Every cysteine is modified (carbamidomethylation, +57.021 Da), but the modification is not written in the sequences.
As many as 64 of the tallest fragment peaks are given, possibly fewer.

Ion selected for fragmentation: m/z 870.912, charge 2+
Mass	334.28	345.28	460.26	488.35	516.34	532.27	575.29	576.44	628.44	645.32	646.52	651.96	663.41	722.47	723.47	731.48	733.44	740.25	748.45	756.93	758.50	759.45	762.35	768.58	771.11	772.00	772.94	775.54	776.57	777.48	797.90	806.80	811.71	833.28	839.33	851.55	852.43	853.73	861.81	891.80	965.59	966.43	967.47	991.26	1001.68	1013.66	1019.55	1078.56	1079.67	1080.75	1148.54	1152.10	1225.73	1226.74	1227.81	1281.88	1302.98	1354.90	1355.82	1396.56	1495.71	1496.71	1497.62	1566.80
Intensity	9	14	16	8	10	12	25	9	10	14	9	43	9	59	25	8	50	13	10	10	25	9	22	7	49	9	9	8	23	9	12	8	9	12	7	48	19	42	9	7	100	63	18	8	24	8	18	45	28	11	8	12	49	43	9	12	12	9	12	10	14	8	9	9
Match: LSWEFLNEFDDVAR
Match confidence: confident, 99%
Other contenders: -
PTMs: none
Monoisotopic mass: 1739.8155 Da
Backbone bonds with an ion: 12 of 13
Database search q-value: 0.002
Taxon: Acanthamoeba castellanii
Neutral mass: 1739.809 Da
Cleavage: one end was not made by the enzyme
Marked peaks:
965.59: y8
966.43: y8 iso1
722.47: y6
771.11: y12^2
1225.73: y10
851.55: y7
1078.56: y9
1226.74: y10 iso1
1079.67: y9 iso1
723.47: y6 iso1
758.50: b6-H2O
575.29: y5
1001.68: b8-H2O
776.57: b6
852.43: y7 iso1
1019.55: b8
460.26: y4
345.28: y3
1495.71: b12
645.32: b5-H2O
516.34: b4
1396.56: b11
748.45: a6
576.44: y5 iso1
1566.80: b13
663.41: b5
861.81: precursor-H2O^2
759.45: b6-H2O iso1
1354.90: y11
777.48: b6 iso1
488.35: a4
1148.54: b9-H2O
1496.71: b12 iso1

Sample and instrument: Source organism: Acanthamoeba castellanii. Sample details: strain: ATCC 30010; material: extracellular vesicles from culture supernatant; medium: PYG medium (proteose peptone yeast extract glucose); extract: exosome-like vesicle protein, trypsin digest, desalted. Proteins were cut into peptides with trypsin. The instrument in this experiment was LTQ Orbitrap; ions were fragmented by CID. Fragment tolerance: 0.5 m/z.